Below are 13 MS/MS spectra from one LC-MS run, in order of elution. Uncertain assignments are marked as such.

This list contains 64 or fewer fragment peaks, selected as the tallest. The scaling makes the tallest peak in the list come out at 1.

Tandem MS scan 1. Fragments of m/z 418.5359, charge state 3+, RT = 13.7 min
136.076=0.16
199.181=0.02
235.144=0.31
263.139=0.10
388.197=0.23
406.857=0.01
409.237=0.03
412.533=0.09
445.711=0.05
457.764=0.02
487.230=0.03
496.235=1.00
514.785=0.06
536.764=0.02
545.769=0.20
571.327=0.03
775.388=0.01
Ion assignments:
y7 775.388
y7^2 388.197
y8^2 +D 445.711
y9^2 +T 496.235
y10^2 +V 545.769
b2 +YV 263.139
y9-H2O^2 487.230
y10-H2O^2 536.764
a2 235.144
p-H2O^3 412.533
Imm-Y 136.076
Proposed peptide: YVTDGPC(+57.02)RSAK
Match probability: 90%
Alternative assignments: none
Mass error: -0.9 ppm
Matched intensity: 93%

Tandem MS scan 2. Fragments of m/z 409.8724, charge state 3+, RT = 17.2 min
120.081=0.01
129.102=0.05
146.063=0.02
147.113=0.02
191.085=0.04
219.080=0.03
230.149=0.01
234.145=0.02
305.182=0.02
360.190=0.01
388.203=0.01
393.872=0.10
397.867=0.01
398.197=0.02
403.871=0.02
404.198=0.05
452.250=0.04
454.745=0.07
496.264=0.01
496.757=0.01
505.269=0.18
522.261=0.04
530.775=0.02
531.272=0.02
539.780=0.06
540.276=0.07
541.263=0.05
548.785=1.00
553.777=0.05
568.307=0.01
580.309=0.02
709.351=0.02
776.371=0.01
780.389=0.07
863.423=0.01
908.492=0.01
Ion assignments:
y1 +K 147.113
y2 +S 234.145
y3 +A 305.182
y4 +F 452.250
y5 +Q 580.309
y6 +E 709.351
y7 +A 780.389
y8 +K 908.492
y8^2 454.745
y9^2 +T 505.269
y10^2 +S 548.785
b2 +MS 219.080
y1-H2O 129.102
y9-H2O^2 496.264
y9-NH3^2 496.757
y10-H2O^2 539.780
y10-NH3^2 540.276
a2 191.085
p-H2O^3 403.871
p-NH3^3 404.198
int TK 230.149
Imm-F 120.081
Proposed peptide: MSTKAEQFASK
Match probability: 99%
Alternative assignments: none
Mass error: -0.9 ppm
Matched intensity: 82%

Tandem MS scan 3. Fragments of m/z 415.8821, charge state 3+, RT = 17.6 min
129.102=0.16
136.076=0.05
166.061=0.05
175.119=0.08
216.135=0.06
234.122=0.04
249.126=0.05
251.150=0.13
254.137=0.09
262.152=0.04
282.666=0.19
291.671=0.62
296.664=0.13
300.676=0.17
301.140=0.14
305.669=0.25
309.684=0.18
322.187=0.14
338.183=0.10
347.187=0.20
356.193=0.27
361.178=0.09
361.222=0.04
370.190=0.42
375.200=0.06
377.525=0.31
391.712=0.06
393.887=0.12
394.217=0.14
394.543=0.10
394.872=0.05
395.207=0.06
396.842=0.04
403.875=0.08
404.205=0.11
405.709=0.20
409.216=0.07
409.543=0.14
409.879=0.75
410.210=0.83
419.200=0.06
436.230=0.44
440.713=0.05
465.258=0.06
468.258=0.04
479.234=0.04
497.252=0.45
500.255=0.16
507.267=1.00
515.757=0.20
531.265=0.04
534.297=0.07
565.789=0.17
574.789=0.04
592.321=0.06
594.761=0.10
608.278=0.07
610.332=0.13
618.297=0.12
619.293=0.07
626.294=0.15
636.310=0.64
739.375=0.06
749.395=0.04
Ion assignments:
y1 +R 175.119
y2 +F 322.187
y3 +N 436.230
y4 +A 507.267
y4^2 254.137
y5 +E 636.310
y6 +I 749.395
y6^2 375.200
y9^2 +HGS 515.757
b2 +SK 216.135
b4 +HG 410.210
b5^2 +S 249.126
b6 +I 610.332
b6^2 305.669
b7 +E 739.375
b7^2 370.190
b8^2 +A 405.709
y3-NH3 419.200
y5-H2O 618.297
b5-H2O 479.234
b6-H2O 592.321
b6-H2O^2 296.664
p-H2O^3 409.879
Proposed peptide: SKHGSIEANFR
Match probability: 99%
Alternative assignments: none
Mass error: -1.4 ppm
Matched intensity: 53%

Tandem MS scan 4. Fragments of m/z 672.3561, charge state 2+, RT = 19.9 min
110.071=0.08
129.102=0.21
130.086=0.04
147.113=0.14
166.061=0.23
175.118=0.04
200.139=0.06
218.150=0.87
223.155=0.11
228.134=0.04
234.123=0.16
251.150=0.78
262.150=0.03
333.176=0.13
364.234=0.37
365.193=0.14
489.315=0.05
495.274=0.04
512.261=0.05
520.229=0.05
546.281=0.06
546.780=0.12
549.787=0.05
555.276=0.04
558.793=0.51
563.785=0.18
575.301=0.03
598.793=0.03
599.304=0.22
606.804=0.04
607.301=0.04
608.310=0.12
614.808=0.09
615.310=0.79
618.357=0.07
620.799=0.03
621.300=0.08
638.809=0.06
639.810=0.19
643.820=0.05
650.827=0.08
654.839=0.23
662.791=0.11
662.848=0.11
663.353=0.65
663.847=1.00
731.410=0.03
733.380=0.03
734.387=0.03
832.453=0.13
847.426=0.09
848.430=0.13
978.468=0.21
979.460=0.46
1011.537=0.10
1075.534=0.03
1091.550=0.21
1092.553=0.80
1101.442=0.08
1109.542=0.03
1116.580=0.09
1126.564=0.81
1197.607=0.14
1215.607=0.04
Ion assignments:
y1 +K 147.113
y2 +A 218.150
y3 +D 333.176
y5 +LE 575.301
y6 +R 731.410
y7 +T 832.453
y9 +HF 1116.580
y9^2 558.793
b2 +IN 228.134
b3 +H 365.193
b4 +F 512.261
b8 1011.537
b9 +D 1126.564
b9^2 563.785
b10 +A 1197.607
b10^2 599.304
y1-H2O 129.102
y1-NH3 130.086
y9-H2O^2 549.787
y10-H2O^2 606.804
y10-NH3^2 607.301
b9-NH3 1109.542
b9-NH3^2 555.276
a2 200.139
p-H2O^2 663.353
p-NH3^2 663.847
Imm-H 110.071
Proposed peptide: INHFTRLEDAK
Match probability: 99%
Alternative assignments: none
Mass error: -1.3 ppm
Matched intensity: 49%

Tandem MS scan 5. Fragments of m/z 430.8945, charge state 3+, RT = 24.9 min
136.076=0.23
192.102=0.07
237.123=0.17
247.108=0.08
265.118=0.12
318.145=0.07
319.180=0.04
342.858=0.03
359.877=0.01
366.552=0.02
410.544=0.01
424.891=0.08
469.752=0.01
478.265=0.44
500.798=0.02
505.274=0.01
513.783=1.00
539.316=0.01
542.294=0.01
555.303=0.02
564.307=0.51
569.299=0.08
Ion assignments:
y8^2 478.265
y8^3 319.180
y9^2 +A 513.783
y9^3 342.858
y10^2 +T 564.307
b2 +YT 265.118
y8-NH3^2 469.752
y9-NH3^2 505.274
y10-H2O^2 555.303
b2-H2O 247.108
b3-H2O 318.145
a2 237.123
p-H2O^3 424.891
Imm-Y 136.076
Proposed peptide: YTAPWRAAAQR
Match probability: 90%
Alternative assignments: none
Mass error: -1.0 ppm
Matched intensity: 92%

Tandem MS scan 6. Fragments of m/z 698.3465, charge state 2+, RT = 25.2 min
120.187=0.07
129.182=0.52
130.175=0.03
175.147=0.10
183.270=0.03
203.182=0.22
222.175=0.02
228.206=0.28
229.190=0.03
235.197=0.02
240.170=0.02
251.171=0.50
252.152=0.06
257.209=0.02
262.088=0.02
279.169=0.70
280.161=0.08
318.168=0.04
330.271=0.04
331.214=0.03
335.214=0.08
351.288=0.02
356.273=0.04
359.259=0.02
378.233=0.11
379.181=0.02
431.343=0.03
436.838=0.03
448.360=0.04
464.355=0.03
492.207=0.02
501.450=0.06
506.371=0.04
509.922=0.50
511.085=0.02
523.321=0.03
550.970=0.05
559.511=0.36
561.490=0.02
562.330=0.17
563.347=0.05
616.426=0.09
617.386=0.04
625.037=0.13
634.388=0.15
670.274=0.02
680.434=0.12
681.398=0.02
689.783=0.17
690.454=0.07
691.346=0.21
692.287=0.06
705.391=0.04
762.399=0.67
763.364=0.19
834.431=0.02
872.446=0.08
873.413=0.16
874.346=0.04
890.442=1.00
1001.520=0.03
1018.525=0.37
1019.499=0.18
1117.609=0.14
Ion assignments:
y8 1018.525
b7 834.431
Proposed peptide: FMVKQAENIC(+57.02)R
Match probability: 60%
Alternative assignments: something unlisted, probability 40%

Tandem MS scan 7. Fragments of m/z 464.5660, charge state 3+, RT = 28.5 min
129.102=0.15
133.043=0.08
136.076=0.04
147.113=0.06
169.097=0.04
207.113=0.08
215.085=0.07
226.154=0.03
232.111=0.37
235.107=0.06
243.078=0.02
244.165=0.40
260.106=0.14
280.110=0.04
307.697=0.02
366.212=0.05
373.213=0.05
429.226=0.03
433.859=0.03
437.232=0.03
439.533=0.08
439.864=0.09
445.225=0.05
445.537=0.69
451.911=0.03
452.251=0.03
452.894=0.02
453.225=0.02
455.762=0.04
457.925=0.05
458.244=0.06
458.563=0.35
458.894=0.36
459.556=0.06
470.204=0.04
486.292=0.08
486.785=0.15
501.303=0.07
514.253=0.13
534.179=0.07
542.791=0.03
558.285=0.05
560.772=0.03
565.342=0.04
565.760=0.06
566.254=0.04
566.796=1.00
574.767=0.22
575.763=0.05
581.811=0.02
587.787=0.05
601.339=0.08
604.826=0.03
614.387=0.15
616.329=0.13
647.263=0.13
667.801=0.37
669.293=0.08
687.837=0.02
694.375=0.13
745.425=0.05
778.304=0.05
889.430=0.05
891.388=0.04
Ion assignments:
y1 +K 147.113
y2 +P 244.165
y4 +KE 501.303
y5 +I 614.387
y5^2 307.697
y6 +M 745.425
y8^2 +NL 486.785
y9^2 +C(+57.02) 566.796
y10^2 +V 616.329
b2 +C(+57.02)V 260.106
b4 +C(+57.02)N 534.179
b5 +L 647.263
b6 +M 778.304
b7 +I 891.388
b9^2 +KE 574.767
y1-H2O 129.102
y2-H2O 226.154
y9-NH3^2 558.285
b9-H2O^2 565.760
b9-NH3^2 566.254
a1 133.043
a2 232.111
p-H2O^3 458.563
p-NH3^3 458.894
Proposed peptide: C(+57.02)VC(+57.02)NLMIKEPK
Match probability: 99%
Alternative assignments: none
Mass error: -0.7 ppm
Matched intensity: 58%

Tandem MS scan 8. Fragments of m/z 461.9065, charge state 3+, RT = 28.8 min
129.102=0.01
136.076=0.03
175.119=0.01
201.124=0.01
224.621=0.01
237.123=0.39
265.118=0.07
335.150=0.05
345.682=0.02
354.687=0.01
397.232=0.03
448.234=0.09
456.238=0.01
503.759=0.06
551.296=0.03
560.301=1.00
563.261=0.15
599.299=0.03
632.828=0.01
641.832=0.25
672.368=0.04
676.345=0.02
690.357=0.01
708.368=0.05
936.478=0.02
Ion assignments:
y1 +R 175.119
y2 +C(+57.02) 335.150
y3 +I 448.234
y3^2 224.621
y4 +D 563.261
y5 +L 676.345
y8^2 +RSS 503.759
y9^2 +I 560.301
y10^2 +Y 641.832
b2 +TY 265.118
b6 708.368
b6^2 354.687
b8 +LD 936.478
y9-H2O^2 551.296
y10-H2O^2 632.828
b6-H2O 690.357
b6-H2O^2 345.682
a2 237.123
int SL 201.124
Imm-Y 136.076
Proposed peptide: TYIRSSLDIC(+57.02)R
Match probability: 99%
Alternative assignments: none
Mass error: +0.0 ppm
Matched intensity: 95%

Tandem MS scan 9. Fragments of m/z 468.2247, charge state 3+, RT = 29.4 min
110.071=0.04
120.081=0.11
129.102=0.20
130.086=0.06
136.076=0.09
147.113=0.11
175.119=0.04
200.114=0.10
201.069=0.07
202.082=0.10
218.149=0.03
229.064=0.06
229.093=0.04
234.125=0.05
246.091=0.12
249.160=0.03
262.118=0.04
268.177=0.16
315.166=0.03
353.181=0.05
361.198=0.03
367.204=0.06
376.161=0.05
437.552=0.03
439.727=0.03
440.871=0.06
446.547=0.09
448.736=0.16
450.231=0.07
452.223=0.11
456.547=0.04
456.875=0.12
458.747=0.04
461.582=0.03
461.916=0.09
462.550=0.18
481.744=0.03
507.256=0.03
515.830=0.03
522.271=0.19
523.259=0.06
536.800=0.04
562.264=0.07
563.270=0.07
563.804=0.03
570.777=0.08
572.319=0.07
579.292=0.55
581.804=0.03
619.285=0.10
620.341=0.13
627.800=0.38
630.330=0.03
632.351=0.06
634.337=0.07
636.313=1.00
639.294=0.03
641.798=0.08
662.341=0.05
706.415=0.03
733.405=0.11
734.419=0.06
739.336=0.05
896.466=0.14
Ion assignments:
y1 +K 147.113
y2 +A 218.149
y5 +ERM 634.337
y6 +V 733.405
y6^2 367.204
y7 +Y 896.466
y7^2 448.736
y8^2 +F 522.271
y9^2 +N 579.292
y10^2 +N 636.313
b2 +MN 246.091
y1-H2O 129.102
y1-NH3 130.086
y7-H2O^2 439.727
y9-NH3^2 570.777
y10-NH3^2 627.800
b2-NH3 229.064
p-NH3^3 462.550
int NN 229.093
int NF-CO 234.125
int NF 262.118
int NNF 376.161
Imm-F 120.081
Imm-Y 136.076
Proposed peptide: MNNFYVERMAK
Match probability: 99%
Alternative assignments: none
Mass error: -0.8 ppm
Matched intensity: 62%

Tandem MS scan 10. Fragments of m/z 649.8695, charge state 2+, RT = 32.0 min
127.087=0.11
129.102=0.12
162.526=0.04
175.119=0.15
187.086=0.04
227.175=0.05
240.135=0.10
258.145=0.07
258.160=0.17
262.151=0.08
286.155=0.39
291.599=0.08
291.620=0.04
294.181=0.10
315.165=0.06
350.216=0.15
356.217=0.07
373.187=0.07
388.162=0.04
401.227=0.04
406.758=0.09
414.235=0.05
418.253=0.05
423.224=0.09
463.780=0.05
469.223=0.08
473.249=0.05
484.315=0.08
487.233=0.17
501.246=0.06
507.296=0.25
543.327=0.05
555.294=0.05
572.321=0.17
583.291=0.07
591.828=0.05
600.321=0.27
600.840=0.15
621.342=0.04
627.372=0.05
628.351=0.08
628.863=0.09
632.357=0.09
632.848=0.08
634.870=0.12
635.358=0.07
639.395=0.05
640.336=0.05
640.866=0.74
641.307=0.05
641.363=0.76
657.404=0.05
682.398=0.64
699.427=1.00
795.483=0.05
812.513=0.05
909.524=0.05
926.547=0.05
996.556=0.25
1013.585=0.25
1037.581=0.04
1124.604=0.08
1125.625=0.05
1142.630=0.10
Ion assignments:
y1 +R 175.119
y2 +S 262.151
y3 +R 418.253
y6 +PAI 699.427
y6^2 350.216
y7 +I 812.513
y7^2 406.758
y8 +N 926.547
y8^2 463.780
y9 +S 1013.585
y9^2 507.296
b2 +VW 286.155
b3 +S 373.187
b4 +N 487.233
b9 1037.581
y3-NH3 401.227
y6-NH3 682.398
y7-NH3 795.483
y8-NH3 909.524
y9-NH3 996.556
y10-NH3^2 591.828
b4-H2O 469.223
b5-NH3 583.291
a2 258.160
p-H2O^2 640.866
p-NH3^2 641.363
int SNI 315.165
int WSN 388.162
int WSNI 501.246
Proposed peptide: VWSNIPAIRSR
Match probability: 99%
Alternative assignments: none
Mass error: -0.8 ppm
Matched intensity: 67%

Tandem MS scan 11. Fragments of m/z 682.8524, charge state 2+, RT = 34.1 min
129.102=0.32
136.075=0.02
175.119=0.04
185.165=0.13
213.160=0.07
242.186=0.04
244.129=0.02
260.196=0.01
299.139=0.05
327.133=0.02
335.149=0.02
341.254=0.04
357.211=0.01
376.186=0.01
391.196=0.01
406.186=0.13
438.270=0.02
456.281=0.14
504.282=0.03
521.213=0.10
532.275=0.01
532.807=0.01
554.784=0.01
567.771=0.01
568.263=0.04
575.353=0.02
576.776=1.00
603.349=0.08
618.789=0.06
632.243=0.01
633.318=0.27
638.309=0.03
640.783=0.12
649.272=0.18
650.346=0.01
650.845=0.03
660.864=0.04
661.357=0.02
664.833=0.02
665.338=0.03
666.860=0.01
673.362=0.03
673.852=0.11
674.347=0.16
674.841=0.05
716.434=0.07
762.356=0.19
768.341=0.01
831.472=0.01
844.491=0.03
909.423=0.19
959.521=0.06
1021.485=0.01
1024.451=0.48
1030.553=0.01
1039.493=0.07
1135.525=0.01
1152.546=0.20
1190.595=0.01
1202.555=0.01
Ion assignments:
y1 +R 175.119
y2 +C(+57.02) 335.149
y3 +A 406.186
y4 +D 521.213
y5 +Q 649.272
y6 +L 762.356
y7 +F 909.423
y8 +D 1024.451
y9 +K 1152.546
y9^2 576.776
y10^2 +L 633.318
b2 +VL 213.160
b3 +K 341.254
b4 +D 456.281
b5 +F 603.349
b6 +L 716.434
b7 +Q 844.491
b8 +D 959.521
b9 +A 1030.553
b10 +C(+57.02) 1190.595
y5-NH3 632.243
y9-NH3 1135.525
y9-H2O^2 567.771
y9-NH3^2 568.263
b4-H2O 438.270
a2 185.165
a5 575.353
p-H2O^2 673.852
int LK 242.186
int KD 244.129
int LKD 357.211
int DFL 376.186
int KDF 391.196
int LKDF 504.282
p-H2O^2 iso1 674.347
Proposed peptide: VLKDFLQDAC(+57.02)R
Match probability: 99%
Alternative assignments: none
Mass error: -1.2 ppm
Matched intensity: 79%

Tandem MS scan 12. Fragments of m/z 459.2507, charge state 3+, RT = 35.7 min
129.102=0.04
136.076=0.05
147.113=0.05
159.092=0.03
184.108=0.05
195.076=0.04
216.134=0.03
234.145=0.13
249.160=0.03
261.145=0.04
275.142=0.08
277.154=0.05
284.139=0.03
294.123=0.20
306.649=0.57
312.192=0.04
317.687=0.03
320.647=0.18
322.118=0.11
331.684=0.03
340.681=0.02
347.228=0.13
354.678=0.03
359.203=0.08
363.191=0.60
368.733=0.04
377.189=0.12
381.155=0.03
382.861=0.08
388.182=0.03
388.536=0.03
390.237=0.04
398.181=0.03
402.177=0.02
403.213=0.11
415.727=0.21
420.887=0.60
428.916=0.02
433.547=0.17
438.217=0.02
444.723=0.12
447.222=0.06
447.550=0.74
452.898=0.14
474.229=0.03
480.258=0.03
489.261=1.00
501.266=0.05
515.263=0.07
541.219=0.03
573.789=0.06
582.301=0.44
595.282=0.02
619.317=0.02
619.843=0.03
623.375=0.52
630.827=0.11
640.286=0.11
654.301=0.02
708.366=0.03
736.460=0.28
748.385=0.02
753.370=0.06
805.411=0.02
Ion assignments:
y1 +K 147.113
y2 +S 234.145
y3 +L 347.228
y5 +YL 623.375
y5^2 312.192
y6 +L 736.460
y6^2 368.733
y10^2 619.843
b4 541.219
b5 +V 640.286
b5^2 320.647
b6 +L 753.370
b6^2 377.189
b8^2 +YL 515.263
y1-H2O 129.102
y2-H2O 216.134
int LYL 390.237
Imm-Y 136.076
Proposed peptide: HKDC(+57.02)VLYLLSK
Match probability: 99%
Alternative assignments: none
Mass error: -1.9 ppm
Matched intensity: 23%

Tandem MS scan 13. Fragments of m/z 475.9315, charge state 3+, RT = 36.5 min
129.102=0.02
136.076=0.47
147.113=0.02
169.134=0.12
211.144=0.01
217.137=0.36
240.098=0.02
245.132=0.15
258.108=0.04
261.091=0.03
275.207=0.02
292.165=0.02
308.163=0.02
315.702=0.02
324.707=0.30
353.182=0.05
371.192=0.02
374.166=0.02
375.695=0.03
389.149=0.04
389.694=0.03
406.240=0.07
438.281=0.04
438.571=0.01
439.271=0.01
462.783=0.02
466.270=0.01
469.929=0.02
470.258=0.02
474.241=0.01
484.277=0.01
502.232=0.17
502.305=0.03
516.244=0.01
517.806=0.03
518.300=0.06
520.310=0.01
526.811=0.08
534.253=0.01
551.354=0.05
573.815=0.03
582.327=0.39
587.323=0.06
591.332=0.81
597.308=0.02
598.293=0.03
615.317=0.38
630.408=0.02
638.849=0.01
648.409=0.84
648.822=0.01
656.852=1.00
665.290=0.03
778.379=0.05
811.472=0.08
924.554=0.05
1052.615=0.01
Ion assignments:
y1 +K 147.113
y2 +K 275.207
y4 +LY 551.354
y5 +P 648.409
y5^2 324.707
y6 +Y 811.472
y6^2 406.240
y7 +L 924.554
y7^2 462.783
y8 +Q 1052.615
y8^2 526.811
y9^2 +E 591.332
y10^2 +M 656.852
b2 +IM 245.132
b4 +EQ 502.232
b5 +L 615.317
b6 +Y 778.379
y1-H2O 129.102
y8-NH3^2 518.300
y9-H2O^2 582.327
b5-H2O 597.308
b5-NH3 598.293
a2 217.137
a4 474.241
a5 587.323
p-H2O^3 469.929
p-NH3^3 470.258
int PL 211.144
int EQ-H2O 240.098
int EQ 258.108
int ME 261.091
int YK 292.165
int EQL-H2O 353.182
int EQL 371.192
int MEQ 389.149
int PLYK 502.305
int EQLY 534.253
Imm-Y 136.076
Proposed peptide: IMEQLYPLYKK
Match probability: 99%
Alternative assignments: none
Mass error: -0.8 ppm
Matched intensity: 92%

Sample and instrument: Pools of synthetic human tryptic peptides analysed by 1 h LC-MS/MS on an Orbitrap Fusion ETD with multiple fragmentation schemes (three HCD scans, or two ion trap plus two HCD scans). The sample: run type: standard. The method of fragmentation was HCD. Origin: chemical peptide synthesis.